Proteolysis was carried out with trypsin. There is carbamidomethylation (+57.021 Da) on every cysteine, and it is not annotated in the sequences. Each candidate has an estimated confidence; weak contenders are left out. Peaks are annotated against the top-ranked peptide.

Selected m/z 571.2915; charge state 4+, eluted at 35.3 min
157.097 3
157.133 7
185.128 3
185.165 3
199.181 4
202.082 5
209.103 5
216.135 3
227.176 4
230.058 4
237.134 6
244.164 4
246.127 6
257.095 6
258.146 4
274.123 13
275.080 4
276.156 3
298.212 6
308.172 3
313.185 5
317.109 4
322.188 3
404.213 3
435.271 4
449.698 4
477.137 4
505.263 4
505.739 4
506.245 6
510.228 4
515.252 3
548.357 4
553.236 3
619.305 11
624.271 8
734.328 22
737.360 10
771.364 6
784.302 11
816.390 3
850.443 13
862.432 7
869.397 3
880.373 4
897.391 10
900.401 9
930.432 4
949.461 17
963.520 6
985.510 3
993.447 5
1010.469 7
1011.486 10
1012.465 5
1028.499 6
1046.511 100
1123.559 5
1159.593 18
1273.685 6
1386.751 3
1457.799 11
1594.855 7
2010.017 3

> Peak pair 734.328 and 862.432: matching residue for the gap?
The separation is 128.104, consistent with lysine (K) at residue mass 128.095.

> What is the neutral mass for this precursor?
With 1.00728 as the proton mass, (m/z − 1.00728) × 4 = 2281.137 Da.

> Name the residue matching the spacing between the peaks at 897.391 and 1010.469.
The peaks are 113.078 apart, matching leucine or isoleucine (L/I) with residue mass 113.084.

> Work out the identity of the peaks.
276.156 [y2], 404.213 [y4], 505.263 [y5], 619.305 [y6], 734.328 [y7], 862.432 [y8], 949.461 [y9], 1046.511 [y10], 1159.593 [y11], 274.123 [b2], 897.391 [b8], 1010.469 [b9], 505.739 [b9++], 1123.559 [b10], 258.146 [y2-H2O], 1028.499 [y10-H2O], 515.252 [y10-NH3++], 880.373 [b8-NH3], 993.447 [b9-NH3], 246.127 [a2], 869.397 [a8], 157.133 [internal AI-CO], 185.128 [internal AI], 199.181 [internal IL-CO], 202.082 [internal NS], 209.103 [internal HA], 216.135 [internal SK], 227.176 [internal IL], 237.134 [internal VH], 275.080 [internal CN], 298.212 [internal AIL], 308.172 [internal VHA], 313.185 [internal PSK], 317.109 [internal NSD], 322.188 [internal HAI], 435.271 [internal HAIL], 477.137 [internal CNSD]

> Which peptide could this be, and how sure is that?
LCNSDVHAILLPSKDNTGAEK
Match probability: 99%

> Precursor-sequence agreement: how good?
-0.2 ppm, based on a calculated m/z of 571.2916.